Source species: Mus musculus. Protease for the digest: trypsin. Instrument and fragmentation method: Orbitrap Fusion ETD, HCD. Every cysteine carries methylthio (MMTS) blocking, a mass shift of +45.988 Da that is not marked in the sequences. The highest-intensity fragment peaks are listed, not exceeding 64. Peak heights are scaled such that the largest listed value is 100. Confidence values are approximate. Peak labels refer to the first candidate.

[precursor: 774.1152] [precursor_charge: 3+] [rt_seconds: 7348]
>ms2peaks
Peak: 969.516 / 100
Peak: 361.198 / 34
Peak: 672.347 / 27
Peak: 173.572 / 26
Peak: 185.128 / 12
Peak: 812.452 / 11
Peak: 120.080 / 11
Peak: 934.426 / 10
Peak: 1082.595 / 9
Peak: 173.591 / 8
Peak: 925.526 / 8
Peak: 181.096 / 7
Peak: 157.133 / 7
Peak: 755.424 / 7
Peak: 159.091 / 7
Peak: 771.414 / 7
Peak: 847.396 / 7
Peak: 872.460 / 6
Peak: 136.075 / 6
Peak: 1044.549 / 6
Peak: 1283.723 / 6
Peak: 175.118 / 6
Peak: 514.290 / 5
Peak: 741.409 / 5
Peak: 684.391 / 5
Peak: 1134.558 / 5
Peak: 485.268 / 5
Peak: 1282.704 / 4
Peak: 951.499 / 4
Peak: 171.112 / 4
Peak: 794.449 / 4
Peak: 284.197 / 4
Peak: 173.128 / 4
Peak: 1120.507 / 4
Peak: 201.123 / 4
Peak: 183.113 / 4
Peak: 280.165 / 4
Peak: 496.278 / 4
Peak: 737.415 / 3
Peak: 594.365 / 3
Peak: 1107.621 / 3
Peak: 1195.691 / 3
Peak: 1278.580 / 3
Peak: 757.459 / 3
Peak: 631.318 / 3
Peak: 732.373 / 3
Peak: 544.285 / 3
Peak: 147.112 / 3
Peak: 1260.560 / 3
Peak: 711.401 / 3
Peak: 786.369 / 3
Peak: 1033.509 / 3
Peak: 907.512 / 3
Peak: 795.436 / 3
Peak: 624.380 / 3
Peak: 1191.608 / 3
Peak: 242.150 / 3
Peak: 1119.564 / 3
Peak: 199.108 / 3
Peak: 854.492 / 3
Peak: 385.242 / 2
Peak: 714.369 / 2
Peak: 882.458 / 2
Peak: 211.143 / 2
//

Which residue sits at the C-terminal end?
Arginine, R.

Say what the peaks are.
y1 = 175.12, y2 = 361.20, y5 = 672.35, y6 = 771.41, y7 = 872.46, y8 = 969.52, y8^2 = 485.27, y9 = 1082.60, y10 = 1195.69, y11 = 1282.70, y16^2 = 854.49, b2 = 185.13, b3 = 284.20, b4 = 385.24, b5 = 514.29, b7 = 684.39, b8 = 755.42, b9 = 812.45, b10 = 925.53, y8-H2O = 951.50, b5-H2O = 496.28, b8-H2O = 737.42, b9-H2O = 794.45, b10-H2O = 907.51, b12-H2O = 1107.62, a2 = 157.13, int VA = 171.11, int VT-CO = 173.13, int PT-H2O = 181.10, int VT-H2O = 183.11, int PT = 199.11, int VT = 201.12, int LP = 211.14, int VAA = 242.15, imm(W) = 159.09

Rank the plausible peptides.
ALVTEVAAGLLSLLPTVPVDWR
Confidence in the match: almost certain
Alternative assignments: none close

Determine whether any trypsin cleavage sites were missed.
Count: 0.

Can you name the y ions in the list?
y1, y2, y5, y6, y7, y8, y9, y10, y11 and y16.

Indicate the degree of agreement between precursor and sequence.
+1.5 ppm, based on a calculated m/z of 774.1140.